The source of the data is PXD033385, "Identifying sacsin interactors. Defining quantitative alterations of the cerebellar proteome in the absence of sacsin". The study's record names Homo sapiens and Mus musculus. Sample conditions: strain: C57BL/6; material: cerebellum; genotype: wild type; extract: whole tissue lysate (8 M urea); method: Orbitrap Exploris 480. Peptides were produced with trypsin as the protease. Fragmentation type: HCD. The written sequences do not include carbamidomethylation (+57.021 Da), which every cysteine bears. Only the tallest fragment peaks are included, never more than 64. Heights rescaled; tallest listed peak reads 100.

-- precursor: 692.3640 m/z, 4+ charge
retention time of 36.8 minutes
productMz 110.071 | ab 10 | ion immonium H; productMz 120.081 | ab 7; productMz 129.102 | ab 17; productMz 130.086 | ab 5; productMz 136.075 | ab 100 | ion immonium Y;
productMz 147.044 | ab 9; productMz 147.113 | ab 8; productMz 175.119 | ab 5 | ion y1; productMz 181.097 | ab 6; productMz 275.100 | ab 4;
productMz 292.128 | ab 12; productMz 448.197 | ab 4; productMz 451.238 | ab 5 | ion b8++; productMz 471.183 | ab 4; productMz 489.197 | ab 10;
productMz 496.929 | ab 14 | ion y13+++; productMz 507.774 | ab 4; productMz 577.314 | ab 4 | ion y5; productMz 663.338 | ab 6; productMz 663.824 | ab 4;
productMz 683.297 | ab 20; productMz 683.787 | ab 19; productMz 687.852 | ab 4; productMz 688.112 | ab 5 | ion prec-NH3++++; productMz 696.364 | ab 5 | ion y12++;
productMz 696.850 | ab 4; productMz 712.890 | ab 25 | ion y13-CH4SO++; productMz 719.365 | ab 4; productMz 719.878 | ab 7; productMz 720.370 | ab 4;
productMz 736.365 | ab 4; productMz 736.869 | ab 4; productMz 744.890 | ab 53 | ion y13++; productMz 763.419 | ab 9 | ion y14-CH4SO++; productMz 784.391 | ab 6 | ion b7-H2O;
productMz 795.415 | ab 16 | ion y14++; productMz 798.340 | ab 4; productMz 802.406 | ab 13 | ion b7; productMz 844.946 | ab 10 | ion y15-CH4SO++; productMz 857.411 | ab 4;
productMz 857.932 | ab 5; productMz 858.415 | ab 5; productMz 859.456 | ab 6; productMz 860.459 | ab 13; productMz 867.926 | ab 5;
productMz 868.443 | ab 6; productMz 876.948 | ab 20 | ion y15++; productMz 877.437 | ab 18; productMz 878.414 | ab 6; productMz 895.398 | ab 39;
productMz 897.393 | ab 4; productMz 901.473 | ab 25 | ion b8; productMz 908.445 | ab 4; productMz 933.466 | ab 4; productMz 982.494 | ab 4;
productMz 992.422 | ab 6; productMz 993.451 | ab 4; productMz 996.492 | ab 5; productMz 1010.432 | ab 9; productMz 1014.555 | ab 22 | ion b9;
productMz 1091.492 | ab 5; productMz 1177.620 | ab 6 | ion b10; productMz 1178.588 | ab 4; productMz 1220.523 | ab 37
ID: STSQRIEVLYTPTAM(+15.99)IRPEPAHPR
Chance of being right: 0.90
Alternatives: none in contention
Modified residues: oxidation on M15; Chemical formula: C120H196N36O37S; Calculated mass: 2765.4283 Da; Precursor error: -0.5 ppm; Matched intensity: 49%; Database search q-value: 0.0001; Source protein: Cell adhesion molecule 3 (Cadm3, Q99N28)